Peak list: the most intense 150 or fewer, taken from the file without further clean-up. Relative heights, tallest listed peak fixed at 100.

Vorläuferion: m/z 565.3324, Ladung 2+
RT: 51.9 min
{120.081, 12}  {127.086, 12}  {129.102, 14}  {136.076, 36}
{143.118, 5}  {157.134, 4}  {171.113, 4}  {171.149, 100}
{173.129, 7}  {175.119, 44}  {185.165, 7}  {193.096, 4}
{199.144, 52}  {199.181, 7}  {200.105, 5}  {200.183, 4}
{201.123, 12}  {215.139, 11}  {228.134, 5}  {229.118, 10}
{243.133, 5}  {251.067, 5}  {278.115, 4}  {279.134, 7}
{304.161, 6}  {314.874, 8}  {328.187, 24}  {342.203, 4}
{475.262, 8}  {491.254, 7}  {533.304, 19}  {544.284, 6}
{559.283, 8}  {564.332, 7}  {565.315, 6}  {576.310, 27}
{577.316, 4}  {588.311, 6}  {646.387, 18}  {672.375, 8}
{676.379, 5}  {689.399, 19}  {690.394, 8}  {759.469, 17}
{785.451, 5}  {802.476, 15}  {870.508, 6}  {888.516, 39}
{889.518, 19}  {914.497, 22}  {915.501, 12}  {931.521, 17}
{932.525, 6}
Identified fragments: 175.119 -> y1 +R, 304.161 -> y2 +E, 475.262 -> y3 +K[+43.0058], 576.310 -> y4 +T, 689.399 -> y5 +L, 802.476 -> y6 +L, 931.521 -> y7 +E, 199.144 -> b2 +VV, 328.187 -> b3 +E, 559.283 -> y4-17, 672.375 -> y5-17, 785.451 -> y6-17, 914.497 -> y7-17, 171.149 -> a2, 201.123 -> VE-28 internal, 215.139 -> LT internal, 229.118 -> VE internal, 243.133 -> EL internal, 342.203 -> VEL internal, 577.316 -> y4 13C, 915.501 -> y7-17 13C, 932.525 -> y7 13C
Peptide: VVELLTK[+43.0058]ER, probability 90%
Chemical formula: C49H88N14O16
Calculated mass: 1128.6503 Da
Intensity explained: 57%
Bonds covered: 7 of 8
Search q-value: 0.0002
Measured neutral mass: 1128.650 Da

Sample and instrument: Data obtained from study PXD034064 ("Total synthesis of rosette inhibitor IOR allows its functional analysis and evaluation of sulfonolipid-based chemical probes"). Peptides were generated by digestion with trypsin.